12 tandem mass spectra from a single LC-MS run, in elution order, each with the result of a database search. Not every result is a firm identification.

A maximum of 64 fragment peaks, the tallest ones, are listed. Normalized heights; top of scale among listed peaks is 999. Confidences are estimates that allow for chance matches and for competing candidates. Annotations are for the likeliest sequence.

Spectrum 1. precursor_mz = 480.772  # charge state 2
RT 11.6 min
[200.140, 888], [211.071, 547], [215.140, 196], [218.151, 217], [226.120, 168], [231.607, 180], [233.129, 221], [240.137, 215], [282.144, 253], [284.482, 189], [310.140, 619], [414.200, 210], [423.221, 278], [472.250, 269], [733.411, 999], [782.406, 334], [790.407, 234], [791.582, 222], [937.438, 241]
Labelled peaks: -
Candidate peptides: unknown
Measured neutral mass: 959.529 Da

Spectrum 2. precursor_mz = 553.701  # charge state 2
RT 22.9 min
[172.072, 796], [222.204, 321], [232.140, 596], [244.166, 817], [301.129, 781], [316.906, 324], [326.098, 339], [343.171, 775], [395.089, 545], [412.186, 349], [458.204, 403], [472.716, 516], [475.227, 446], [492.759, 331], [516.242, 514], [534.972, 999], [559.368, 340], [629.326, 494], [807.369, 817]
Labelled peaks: -
Candidate peptides: no peptide assigned
Measured neutral mass: 1105.387 Da

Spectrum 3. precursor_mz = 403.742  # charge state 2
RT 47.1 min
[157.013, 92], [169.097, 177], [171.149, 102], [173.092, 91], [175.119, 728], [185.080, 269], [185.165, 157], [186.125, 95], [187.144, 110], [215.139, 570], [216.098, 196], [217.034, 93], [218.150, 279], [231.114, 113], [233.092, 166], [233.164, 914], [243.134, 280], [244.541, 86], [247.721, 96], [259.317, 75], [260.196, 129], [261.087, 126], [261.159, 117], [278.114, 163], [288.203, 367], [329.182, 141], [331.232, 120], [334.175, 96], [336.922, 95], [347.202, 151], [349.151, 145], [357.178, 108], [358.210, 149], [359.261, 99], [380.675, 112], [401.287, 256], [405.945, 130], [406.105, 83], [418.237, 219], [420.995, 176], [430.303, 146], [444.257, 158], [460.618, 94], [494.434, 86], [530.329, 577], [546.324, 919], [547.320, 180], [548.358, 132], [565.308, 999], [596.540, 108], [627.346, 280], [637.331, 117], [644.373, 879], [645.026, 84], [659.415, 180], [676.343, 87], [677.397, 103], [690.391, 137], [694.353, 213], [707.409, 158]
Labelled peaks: y2+ at 218.150; a2+ at 233.164; b2+ at 261.159; int(INT) at 329.182; y3+ at 331.232; a3+ at 347.202; y5+ at 546.324; y6+ at 659.415
Candidate peptides:
1. FINTLAK (0.25)
2. other (0.75)
Measured neutral mass: 805.469 Da

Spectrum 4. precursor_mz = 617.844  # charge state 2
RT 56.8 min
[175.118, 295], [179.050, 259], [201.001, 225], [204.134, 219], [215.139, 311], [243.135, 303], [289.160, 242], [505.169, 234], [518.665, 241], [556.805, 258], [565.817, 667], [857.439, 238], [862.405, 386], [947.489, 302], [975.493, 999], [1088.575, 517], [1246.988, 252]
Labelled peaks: a2+ at 215.139; b2+ at 243.135; b7+ at 862.405; a8+ at 947.489; b8+ at 975.493; b9+ at 1088.575
Candidate peptides:
1. LEEYRGNLLK (0.80)
2. other (0.20)
Measured neutral mass: 1233.673 Da

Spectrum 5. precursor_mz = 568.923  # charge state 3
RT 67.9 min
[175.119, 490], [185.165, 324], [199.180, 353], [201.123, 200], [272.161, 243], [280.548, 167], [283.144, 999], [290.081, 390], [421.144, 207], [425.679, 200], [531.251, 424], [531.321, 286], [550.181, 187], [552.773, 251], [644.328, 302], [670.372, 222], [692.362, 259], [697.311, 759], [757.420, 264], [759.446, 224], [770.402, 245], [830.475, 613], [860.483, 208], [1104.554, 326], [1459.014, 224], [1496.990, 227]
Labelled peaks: -
Candidate peptides: no confident match
Measured neutral mass: 1703.747 Da

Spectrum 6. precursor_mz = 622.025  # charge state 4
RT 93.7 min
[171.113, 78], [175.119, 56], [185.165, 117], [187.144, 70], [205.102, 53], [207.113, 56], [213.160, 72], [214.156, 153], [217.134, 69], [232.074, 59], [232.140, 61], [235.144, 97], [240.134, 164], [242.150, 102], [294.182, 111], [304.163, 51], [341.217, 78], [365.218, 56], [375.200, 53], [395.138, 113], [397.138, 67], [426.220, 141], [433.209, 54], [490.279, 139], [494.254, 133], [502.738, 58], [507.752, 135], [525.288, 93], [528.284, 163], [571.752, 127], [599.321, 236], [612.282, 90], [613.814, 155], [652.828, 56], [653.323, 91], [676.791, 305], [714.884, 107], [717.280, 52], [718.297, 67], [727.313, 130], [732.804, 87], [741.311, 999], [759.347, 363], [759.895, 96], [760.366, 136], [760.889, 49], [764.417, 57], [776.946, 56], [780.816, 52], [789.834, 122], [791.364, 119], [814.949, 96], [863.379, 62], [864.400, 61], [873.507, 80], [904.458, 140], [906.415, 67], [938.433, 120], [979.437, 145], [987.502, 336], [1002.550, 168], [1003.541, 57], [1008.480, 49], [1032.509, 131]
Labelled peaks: -
Candidate peptides: not identified
Measured neutral mass: 2484.071 Da
Some peaks fit a peptide that may have been co-isolated: TGEEEVRHPSDDEPFC(cam)AYAFK (4+, m/z 621.77): y2+ at 294.182; y3+ at 365.218; y4+ at 528.284; y5+ at 599.321; y6+ at 759.347; y7+ at 906.415; b8+ at 938.433

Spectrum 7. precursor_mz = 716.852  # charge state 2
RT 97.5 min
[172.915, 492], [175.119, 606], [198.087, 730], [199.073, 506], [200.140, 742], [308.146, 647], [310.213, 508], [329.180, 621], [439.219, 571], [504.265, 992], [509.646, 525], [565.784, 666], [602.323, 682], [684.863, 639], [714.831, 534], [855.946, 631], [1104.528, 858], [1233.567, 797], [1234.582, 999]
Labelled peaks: b2+ at 200.140; b3+ at 329.180; y3+ at 439.219; y8+ at 1104.528; y9+ at 1233.567
Candidate peptides:
1. AKEFFEELYEK (0.55)
2. other (0.45)
Measured neutral mass: 1431.689 Da

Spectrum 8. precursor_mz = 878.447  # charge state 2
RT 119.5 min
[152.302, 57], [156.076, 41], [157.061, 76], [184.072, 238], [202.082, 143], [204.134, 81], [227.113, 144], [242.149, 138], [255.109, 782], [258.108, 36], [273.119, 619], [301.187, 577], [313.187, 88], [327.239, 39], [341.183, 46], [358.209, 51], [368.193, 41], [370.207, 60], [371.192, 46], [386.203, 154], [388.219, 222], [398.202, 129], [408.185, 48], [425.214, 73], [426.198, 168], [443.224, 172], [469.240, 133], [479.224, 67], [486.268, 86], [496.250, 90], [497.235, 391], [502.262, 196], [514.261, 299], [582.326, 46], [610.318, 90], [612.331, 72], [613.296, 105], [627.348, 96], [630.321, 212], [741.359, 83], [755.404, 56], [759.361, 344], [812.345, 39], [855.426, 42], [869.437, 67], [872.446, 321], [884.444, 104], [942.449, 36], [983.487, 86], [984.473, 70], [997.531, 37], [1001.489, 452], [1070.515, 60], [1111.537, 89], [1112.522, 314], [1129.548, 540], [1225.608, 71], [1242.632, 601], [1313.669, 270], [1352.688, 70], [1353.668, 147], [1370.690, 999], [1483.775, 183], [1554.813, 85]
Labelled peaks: -
Candidate peptides: none found
Measured neutral mass: 1754.879 Da

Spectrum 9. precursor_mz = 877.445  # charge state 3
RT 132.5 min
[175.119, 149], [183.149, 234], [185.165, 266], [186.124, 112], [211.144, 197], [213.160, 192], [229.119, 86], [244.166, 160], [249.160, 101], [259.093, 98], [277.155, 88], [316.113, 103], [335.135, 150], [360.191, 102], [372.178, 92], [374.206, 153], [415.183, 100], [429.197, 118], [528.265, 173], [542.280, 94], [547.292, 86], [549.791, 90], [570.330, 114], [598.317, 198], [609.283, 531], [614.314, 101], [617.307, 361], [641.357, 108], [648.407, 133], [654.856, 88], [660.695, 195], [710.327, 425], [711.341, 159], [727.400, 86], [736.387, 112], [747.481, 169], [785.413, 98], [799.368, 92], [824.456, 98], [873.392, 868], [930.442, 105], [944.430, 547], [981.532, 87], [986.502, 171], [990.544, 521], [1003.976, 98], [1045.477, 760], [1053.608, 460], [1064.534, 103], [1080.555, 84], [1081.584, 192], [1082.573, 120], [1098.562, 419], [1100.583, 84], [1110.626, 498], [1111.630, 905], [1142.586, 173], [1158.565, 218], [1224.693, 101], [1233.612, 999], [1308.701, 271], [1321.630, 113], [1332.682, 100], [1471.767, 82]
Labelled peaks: -
Candidate peptides: no reliable match
Measured neutral mass: 2629.313 Da

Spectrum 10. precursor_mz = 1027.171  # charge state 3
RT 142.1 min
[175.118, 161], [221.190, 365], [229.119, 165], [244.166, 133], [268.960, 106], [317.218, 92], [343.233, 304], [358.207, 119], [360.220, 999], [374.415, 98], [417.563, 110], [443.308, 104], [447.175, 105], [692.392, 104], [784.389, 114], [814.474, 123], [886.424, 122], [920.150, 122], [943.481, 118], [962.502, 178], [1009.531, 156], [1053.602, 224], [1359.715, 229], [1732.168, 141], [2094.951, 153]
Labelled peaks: -
Candidate peptides: no confident match
Measured neutral mass: 3078.491 Da

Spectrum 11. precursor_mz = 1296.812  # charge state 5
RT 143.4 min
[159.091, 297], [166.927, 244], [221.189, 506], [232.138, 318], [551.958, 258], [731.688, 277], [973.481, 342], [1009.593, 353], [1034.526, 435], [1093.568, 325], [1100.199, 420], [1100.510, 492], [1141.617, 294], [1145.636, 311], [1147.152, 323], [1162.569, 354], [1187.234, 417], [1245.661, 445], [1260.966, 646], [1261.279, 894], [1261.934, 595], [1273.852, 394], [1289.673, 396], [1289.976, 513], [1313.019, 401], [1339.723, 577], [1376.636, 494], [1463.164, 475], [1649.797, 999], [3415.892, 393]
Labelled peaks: -
Candidate peptides: unidentified
Measured neutral mass: 6479.024 Da

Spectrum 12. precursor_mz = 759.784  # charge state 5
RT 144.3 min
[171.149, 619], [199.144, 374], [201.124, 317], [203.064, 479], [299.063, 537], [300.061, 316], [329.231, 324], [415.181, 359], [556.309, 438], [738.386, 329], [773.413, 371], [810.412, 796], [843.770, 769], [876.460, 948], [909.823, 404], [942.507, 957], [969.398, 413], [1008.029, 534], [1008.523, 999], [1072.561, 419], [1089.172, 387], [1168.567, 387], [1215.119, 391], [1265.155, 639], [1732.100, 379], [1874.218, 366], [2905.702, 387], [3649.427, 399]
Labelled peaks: -
Candidate peptides: none found
Measured neutral mass: 3793.884 Da

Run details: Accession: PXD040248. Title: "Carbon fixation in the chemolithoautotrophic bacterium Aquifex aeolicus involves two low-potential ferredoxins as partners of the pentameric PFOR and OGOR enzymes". Sample from Aquifex aeolicus. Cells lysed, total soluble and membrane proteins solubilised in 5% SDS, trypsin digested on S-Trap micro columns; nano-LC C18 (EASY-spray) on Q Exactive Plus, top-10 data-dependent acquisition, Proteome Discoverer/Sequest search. Sample details: strain: VF5; material: cells; medium: SME mineral medium with H2/CO2 and thiosulfate; time: late exponential phase; extract: soluble fraction. The proteins underwent trypsin digestion. Fragmentation was carried out by HCD.